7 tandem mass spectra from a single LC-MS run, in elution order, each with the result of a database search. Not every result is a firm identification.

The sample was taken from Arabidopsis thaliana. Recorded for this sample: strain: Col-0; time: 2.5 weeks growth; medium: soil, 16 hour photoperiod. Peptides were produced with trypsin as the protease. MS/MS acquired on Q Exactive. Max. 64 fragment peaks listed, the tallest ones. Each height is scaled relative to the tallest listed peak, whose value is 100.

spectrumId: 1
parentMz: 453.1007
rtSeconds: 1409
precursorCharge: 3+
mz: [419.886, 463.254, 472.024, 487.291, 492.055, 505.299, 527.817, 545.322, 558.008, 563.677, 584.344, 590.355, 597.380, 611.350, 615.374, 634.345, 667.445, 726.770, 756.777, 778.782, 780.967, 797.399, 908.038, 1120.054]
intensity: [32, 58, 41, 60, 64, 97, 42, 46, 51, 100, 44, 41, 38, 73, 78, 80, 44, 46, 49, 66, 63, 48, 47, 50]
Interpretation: none found

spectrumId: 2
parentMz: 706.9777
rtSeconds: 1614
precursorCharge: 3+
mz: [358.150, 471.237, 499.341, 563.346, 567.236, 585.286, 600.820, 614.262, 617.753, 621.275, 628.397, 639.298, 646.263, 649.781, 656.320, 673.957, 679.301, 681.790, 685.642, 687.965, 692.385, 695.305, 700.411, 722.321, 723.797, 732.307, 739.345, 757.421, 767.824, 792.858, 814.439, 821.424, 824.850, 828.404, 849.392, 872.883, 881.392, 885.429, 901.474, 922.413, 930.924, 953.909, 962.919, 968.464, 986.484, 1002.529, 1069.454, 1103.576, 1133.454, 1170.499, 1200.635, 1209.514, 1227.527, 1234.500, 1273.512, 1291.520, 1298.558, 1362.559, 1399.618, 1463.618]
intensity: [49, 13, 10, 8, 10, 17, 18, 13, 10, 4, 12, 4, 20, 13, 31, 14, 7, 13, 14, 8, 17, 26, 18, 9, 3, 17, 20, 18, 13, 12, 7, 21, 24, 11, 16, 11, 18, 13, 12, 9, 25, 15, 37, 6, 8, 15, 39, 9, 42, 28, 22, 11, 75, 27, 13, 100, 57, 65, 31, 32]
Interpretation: unknown

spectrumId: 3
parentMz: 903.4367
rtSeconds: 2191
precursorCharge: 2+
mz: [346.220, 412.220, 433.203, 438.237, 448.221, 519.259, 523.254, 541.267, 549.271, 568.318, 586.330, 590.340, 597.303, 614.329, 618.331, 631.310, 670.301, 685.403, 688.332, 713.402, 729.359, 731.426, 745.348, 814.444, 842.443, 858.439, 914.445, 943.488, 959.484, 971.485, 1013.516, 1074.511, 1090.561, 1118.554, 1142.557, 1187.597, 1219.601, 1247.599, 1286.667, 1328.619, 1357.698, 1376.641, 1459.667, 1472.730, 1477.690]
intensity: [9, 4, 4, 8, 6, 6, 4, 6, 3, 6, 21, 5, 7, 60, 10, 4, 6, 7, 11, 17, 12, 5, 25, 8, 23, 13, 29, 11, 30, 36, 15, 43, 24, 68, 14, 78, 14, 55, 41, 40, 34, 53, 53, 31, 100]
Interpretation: not identified

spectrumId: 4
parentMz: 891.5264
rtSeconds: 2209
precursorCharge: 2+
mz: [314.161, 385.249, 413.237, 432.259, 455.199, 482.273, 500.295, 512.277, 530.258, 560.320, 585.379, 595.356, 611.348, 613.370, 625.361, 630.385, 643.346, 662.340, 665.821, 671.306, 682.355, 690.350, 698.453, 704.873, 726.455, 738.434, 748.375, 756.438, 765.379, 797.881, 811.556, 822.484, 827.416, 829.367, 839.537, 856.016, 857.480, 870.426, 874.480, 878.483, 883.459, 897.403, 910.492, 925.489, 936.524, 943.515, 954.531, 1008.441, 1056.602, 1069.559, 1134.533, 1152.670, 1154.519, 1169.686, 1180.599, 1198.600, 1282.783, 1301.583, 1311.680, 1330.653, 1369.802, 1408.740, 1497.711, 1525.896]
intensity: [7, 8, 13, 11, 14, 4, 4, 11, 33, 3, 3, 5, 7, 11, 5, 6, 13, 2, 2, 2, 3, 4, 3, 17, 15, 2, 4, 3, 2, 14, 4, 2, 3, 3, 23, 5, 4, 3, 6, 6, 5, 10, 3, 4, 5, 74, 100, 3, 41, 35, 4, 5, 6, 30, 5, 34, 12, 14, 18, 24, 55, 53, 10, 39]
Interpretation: not identified

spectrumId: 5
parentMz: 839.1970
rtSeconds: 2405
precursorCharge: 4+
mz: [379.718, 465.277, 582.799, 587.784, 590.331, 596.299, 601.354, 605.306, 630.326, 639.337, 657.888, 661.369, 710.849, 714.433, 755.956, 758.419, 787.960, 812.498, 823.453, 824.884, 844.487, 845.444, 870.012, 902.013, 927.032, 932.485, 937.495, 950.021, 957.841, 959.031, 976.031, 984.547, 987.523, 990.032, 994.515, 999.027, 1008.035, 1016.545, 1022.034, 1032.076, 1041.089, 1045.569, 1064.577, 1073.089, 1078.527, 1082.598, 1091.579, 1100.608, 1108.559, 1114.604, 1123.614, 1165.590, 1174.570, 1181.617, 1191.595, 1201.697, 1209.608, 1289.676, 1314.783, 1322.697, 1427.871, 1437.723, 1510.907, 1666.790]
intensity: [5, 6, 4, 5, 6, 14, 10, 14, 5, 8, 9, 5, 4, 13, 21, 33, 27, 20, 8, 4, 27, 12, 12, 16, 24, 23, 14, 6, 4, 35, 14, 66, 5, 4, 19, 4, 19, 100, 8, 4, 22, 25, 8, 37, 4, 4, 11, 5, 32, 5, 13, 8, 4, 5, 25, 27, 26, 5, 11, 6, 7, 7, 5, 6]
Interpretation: no confident match

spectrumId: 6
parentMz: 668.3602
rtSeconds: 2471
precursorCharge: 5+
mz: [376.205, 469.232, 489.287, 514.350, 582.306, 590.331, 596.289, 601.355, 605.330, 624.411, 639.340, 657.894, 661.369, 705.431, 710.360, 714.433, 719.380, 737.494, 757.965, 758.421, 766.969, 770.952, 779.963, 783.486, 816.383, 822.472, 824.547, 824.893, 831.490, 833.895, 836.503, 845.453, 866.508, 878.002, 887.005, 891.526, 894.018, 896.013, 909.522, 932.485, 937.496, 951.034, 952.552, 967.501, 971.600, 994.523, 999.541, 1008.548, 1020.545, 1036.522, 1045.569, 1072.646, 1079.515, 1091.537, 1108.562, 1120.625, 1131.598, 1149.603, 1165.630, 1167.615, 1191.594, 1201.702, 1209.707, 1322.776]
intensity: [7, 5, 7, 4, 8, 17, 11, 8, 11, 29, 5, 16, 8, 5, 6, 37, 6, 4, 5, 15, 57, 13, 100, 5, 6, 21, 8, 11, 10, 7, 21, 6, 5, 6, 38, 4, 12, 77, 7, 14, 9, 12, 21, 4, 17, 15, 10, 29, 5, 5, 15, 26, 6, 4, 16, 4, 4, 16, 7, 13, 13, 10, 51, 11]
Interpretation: unidentified
Part of the spectrum fits: VIEEPLIHTFSLPPALVK (3+, m/z 668.39): 624.411 (y6) | 737.494 (y7) | 1072.646 (y10) | 1209.707 (y11) | 1322.776 (y12)

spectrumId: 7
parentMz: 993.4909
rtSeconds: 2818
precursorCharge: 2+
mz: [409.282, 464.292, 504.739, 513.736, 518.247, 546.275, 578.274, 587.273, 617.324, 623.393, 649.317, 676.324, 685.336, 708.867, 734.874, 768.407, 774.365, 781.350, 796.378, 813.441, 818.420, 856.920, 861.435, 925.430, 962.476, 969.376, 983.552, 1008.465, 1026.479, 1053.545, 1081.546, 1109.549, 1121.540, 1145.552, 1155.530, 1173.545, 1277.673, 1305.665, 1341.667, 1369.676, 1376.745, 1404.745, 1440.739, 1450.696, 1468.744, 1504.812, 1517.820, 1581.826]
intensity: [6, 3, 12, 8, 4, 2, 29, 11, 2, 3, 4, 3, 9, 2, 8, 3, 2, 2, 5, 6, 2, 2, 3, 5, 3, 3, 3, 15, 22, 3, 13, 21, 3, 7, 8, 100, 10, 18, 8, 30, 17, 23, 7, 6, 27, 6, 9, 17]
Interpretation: unassigned